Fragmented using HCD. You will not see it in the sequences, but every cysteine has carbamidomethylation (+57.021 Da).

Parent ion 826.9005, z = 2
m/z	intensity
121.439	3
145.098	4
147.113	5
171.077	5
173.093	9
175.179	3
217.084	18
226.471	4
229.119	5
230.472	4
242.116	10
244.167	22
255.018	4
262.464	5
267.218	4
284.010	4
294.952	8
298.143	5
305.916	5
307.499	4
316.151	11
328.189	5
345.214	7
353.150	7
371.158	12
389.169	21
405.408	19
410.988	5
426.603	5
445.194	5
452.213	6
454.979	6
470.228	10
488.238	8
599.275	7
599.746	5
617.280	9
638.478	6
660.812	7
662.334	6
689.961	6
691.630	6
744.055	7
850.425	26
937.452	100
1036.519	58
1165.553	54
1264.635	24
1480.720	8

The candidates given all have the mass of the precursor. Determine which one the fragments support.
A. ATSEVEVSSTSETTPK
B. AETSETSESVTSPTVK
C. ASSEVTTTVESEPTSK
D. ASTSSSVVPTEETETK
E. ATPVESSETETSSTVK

A, peptide ATSEVEVSSTSETTPK. Looking at matched b and y ions, we get 14 for A, 3 for B, 1 for C, 1 for D and 3 for E.

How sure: 0.99
Peak assignments: 145.098 a2, 147.113 y1, 173.093 b2, 217.084 int. SE, 229.119 int. EV, 242.116 b3-H2O, 244.167 y2, 298.143 int. SEV-H2O, 316.151 int. SEV, 328.189 y3-NH3, 345.214 y3, 371.158 b4-H2O, 389.169 b4, 445.194 int. SEVE, 470.228 b5-H2O, 488.238 b5, 599.275 b6-H2O, 617.280 b6, 662.334 y6, 850.425 y8, 937.452 y9, 1036.519 y10, 1165.553 y11, 1264.635 y12, 1480.720 y14